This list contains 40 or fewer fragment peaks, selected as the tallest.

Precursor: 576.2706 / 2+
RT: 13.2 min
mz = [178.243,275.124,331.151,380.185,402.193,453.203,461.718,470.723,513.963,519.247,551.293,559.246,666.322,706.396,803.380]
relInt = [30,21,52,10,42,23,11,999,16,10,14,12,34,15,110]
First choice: NPHHDNVRY
Assignment confidence: near certain, 99%
Molecular formula: C49H70N18O15
Calculated monoisotopic mass: 1150.5268 Da
Precursor mass error: -0.1 ppm
Explained intensity: 92%
Bond coverage: 5 of 8
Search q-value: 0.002
Organism: Homo sapiens
Neutral mass: 1150.527 Da
Matched peaks:
275.124  int HH
331.151  b3-H2O
402.193  y6^2
461.718  y7-H2O^2
470.723  y7^2
519.247  y8^2
551.293  y4
666.322  y5
803.380  y6

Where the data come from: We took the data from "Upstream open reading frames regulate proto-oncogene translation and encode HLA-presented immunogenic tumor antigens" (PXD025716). Sample: Homo sapiens. Sample details: material: CD34-enriched hematopoietic progenitor cells from mobilized blood; clinical group: benign (no hematological malignancy); extract: HLA class I peptides (W6/32 immunoaffinity); method: nano-LC-MS/MS, Orbitrap Fusion Lumos, CID, positive. The peptides under study were measured in the absence of a protease digestion step. Ions fragmented via CID.